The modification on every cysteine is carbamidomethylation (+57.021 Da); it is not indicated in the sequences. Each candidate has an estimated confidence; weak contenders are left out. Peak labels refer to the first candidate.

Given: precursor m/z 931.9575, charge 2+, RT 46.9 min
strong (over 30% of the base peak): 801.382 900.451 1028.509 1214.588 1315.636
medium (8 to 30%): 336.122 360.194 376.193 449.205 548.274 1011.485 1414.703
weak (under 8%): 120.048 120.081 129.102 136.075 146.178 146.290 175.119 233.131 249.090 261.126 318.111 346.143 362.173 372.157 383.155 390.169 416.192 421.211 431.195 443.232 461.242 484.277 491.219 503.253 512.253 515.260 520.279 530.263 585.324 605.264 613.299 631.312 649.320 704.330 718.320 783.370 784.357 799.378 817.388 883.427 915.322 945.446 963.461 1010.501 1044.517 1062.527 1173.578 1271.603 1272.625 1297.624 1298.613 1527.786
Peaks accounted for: y1 = 175.119, int. M[Oxidation]L-CO = 233.131, int. TM[Oxidation] = 249.090, int. M[Oxidation]L = 261.126, b3-H2O = 318.111, b3 = 336.122, int. M[Oxidation]LV = 360.194, int. TM[Oxidation]L = 362.173, y4 = 376.193, int. TWQ = 416.192, a4 = 421.211, b4-H2O = 431.195, b4 = 449.205, int. TM[Oxidation]LV = 461.242, b5-CH4SO = 484.277, y5 = 491.219, int. VTWQ = 515.260, a5 = 520.279, b5-H2O = 530.263, b5 = 548.274, b6-CH4SO = 585.324, y6 = 605.264, b6-H2O = 631.312, b6 = 649.320, y7 = 704.330, y8-H2O = 783.370, y8-NH3 = 784.357, y8 = 801.382, b7-H2O = 817.388, y9-NH3 = 883.427, y9 = 900.451, b8-H2O = 945.446, b8 = 963.461, y10-H2O = 1010.501, y10-NH3 = 1011.485, y10 = 1028.509, b9-H2O = 1044.517, b9 = 1062.527, y11 = 1214.588, y12-H2O = 1297.624, y12-NH3 = 1298.613, y12 = 1315.636, y13 = 1414.703, y14 = 1527.786
Shortlist:
1) STM[Oxidation]LVTWQVPVNDGGSR 0.99
PTMs: oxidation on M3; Theoretical neutral mass: 1861.8992 Da; Intensity explained: 92%; Cleavages seen: 12 of 16; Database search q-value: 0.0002; Taxon: Homo sapiens; Residues the ladder does not order: S1-M3, G14-S16

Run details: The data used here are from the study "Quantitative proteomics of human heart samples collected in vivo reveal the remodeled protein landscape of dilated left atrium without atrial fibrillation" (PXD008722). Species: Homo sapiens. The sample: material: right atrium biopsy; clinical group: mitral valve regurgitation; fraction: 11. The peptides come from proteins digested with trypsin. Tandem mass spectra were obtained on Q Exactive by means of HCD fragmentation.